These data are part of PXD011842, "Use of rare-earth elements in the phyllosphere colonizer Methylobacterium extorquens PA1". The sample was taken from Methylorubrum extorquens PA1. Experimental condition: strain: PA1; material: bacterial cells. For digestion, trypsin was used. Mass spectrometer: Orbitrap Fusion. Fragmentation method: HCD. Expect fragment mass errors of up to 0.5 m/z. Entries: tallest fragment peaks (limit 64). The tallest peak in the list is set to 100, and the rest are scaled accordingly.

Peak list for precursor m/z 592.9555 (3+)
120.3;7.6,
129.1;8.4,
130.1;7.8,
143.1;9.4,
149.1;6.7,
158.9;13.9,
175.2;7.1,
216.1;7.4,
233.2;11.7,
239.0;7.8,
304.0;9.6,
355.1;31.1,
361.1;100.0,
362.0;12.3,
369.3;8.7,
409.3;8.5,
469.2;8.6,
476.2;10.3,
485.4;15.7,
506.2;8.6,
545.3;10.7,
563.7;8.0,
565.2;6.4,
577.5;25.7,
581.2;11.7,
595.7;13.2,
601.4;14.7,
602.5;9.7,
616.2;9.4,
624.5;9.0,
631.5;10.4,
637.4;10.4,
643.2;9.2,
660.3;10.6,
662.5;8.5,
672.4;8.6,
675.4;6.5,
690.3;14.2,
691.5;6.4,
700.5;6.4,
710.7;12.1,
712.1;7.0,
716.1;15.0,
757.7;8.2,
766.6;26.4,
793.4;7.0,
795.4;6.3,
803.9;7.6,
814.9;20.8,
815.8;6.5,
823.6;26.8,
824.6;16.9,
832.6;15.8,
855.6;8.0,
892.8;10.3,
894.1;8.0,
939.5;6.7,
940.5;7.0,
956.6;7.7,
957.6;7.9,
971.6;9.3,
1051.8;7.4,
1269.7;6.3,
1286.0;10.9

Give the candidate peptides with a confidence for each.
* MNTLRPGDAMLTDWR | very high, 99%

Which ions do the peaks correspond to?
158.9,immonium W
175.2,y1+
361.1,y2+
362.0,y2+ 13C
476.2,y3+
577.5,y4+
581.2,y10++
616.2,b5+
690.3,y5+
691.5,y5+ 13C
716.1,y12++
766.6,y13++
823.6,y14++
939.5,b9-NH3+
956.6,b9+

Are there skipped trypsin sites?
No missed sites.

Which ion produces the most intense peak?
The signal at m/z 361.1 is annotated y2+: the last 2 residues (WR), charge 1+.

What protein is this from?
MoxR family ATPase (KEC54_23250, A0AAX3WCK6), residues 1 to 15 (not unique: other genes encoding it, 2).